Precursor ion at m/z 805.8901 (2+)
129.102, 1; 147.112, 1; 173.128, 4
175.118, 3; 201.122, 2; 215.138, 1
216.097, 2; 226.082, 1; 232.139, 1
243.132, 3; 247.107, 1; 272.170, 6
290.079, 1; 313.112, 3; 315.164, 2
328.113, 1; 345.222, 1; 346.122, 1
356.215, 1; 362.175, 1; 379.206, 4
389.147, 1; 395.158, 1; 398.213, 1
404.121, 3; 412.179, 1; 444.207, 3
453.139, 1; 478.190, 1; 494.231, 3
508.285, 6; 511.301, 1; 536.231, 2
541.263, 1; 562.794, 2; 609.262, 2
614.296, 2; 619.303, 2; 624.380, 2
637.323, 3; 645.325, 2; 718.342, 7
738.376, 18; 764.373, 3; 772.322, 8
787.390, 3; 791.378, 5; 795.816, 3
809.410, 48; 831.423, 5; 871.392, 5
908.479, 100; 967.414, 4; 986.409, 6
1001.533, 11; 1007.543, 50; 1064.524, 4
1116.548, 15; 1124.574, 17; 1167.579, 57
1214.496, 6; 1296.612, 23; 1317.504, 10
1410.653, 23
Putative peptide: SINEC(cam)VVATEYAVR (fairly high)
Mods: carbamidomethylation on C5
Chemical formula: C68H111N19O24S
Precursor error: -7.0 ppm
Intensity explained: 67%
Cleavages seen: 11 of 13
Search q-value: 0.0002
Source protein: alanine transaminase (PPAR00522_LOCUS7866, A0A7S0UTI2)
Neutral mass: 1609.766 Da
Order not fixed by the main ion series: S1-I2, A12-V13
What each peak is: 173.128 -> a2; 175.118 -> y1; 201.122 -> b2; 290.079 -> int(EC(cam)); 315.164 -> b3; 345.222 -> y3; 389.147 -> int(EC(cam)V); 404.121 -> int(NEC(cam)); 444.207 -> b4; 508.285 -> y4; 637.323 -> y5; 738.376 -> y6; 809.410 -> y7; 908.479 -> y8; 1007.543 -> y9; 1167.579 -> y10; 1296.612 -> y11; 1410.653 -> y12

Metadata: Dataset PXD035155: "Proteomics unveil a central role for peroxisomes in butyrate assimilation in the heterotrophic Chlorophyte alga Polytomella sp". Taxon: Polytomella sp. SAG 198.80. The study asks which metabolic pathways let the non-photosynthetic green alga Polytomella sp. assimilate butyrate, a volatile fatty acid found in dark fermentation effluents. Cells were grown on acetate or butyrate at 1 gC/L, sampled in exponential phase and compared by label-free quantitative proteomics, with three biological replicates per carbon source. Sample conditions: strain: SAG 198.80; material: cells; medium: HBP medium with butyrate (1 gC/L); time: exponential growth phase. Protease for the digest: trypsin. Instrument: Q Exactive HF.